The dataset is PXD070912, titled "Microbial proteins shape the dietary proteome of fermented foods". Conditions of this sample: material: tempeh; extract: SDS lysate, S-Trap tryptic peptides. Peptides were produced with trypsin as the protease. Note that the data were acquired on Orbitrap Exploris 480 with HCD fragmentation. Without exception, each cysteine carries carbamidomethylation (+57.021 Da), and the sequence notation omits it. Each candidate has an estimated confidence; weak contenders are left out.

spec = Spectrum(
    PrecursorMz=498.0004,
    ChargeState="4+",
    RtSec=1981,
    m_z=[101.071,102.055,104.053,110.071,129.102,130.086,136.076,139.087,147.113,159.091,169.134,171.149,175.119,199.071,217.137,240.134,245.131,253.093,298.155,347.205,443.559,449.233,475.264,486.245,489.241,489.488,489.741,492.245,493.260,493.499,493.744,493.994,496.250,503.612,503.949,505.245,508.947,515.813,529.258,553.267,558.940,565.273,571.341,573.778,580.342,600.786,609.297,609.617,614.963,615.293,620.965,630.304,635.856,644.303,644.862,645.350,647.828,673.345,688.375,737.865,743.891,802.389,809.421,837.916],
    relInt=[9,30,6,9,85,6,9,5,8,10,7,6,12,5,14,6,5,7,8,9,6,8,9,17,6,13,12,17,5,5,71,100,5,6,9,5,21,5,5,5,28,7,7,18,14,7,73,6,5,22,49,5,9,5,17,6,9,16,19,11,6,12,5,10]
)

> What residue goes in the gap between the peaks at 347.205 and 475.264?
The spacing comes out at 128.059. That corresponds to glutamine (Q), residue mass 128.059.

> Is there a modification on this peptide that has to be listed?
No, there is none to report.

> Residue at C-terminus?
That is arginine (R).

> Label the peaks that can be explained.
y1 +R 175.119, y3 +AT 347.205, y4 +Q 475.264, y9²⁺ 573.778, y10²⁺ +A 609.297, y11²⁺ +K 673.345, y11³⁺ 449.233, y12²⁺ +E 737.865, y12³⁺ 492.245, y13²⁺ +E 802.389, y14³⁺ +A 558.940, y15³⁺ +W 620.965, b5 644.303, y10-NH3²⁺ 600.786, b2-NH3 298.155, parent-H2O⁴⁺ 493.499, parent-NH3⁴⁺ 493.744, Imm-Q 101.071, Imm-E 102.055, Imm-W 159.091, parent-NH3⁴⁺+i 493.994

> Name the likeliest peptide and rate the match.
KWAEEKAEREQEQATR (almost certain, 99%)

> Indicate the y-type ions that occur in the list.
y1, y3, y4, y9, y10, y11, y12, y13, y14 and y15.

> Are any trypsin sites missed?
Total missed: 3 (after K1, K6 and R9).

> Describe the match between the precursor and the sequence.
That is an error of +0.7 ppm, since the calculated m/z is 498.0001.

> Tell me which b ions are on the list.
b5.